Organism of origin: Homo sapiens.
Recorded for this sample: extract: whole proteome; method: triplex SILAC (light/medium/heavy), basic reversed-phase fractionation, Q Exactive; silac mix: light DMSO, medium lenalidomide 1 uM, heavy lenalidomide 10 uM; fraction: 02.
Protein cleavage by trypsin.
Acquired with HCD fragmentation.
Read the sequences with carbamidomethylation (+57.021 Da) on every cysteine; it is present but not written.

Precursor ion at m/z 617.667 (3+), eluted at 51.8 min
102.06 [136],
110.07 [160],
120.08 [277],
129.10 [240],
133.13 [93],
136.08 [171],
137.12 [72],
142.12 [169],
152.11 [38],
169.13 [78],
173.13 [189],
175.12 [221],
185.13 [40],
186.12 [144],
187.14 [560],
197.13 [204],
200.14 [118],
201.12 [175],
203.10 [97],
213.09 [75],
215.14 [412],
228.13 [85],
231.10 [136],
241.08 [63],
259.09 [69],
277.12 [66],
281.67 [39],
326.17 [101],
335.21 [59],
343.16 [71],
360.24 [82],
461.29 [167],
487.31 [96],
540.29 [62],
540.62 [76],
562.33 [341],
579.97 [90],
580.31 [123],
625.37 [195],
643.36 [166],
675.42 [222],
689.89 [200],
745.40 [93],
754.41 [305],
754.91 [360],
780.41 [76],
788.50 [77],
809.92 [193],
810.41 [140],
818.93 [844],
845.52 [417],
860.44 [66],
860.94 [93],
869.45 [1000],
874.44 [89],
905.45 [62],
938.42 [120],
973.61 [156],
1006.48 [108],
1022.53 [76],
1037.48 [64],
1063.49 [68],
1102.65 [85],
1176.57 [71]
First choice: ITEEEFEKGLLTTGKR (secure)
PTMs: none
Chemical formula: C81H135N21O28
Calculated monoisotopic mass: 1849.9785 Da
Backbone bonds with an ion: 14 of 15
Species: Homo sapiens
Precursor neutral mass: 1849.979 Da
Order taken from the database: G14-K15
Matched peaks: 102.06 = imm(E), 120.08 = imm(F), 175.12 = y1, 186.12 = internal-KG, 187.14 = a2, 197.13 = b2-H2O, 203.10 = internal-TT, 213.09 = internal-TE-H2O, 215.14 = b2, 231.10 = internal-TE, 241.08 = internal-EE-H2O, 259.09 = internal-EE, 277.12 = internal-EF, 281.67 = y5^2, 326.17 = b3-H2O, 360.24 = y3, 461.29 = y4, 487.31 = y9^2, 562.33 = y5, 579.97 = y15^3, 625.37 = y11^2, 675.42 = y6, 689.89 = y12^2, 745.40 = y13-H2O^2, 754.41 = y13^2, 754.91 = y13^2 isotope, 788.50 = y7, 809.92 = y14-H2O^2, 810.41 = y14-NH3^2, 818.93 = y14^2, 845.52 = y8, 860.44 = y15-H2O^2, 860.94 = y15-NH3^2, 869.45 = y15^2, 973.61 = y9, 1006.48 = b8, 1063.49 = b9, 1102.65 = y10, 1176.57 = b10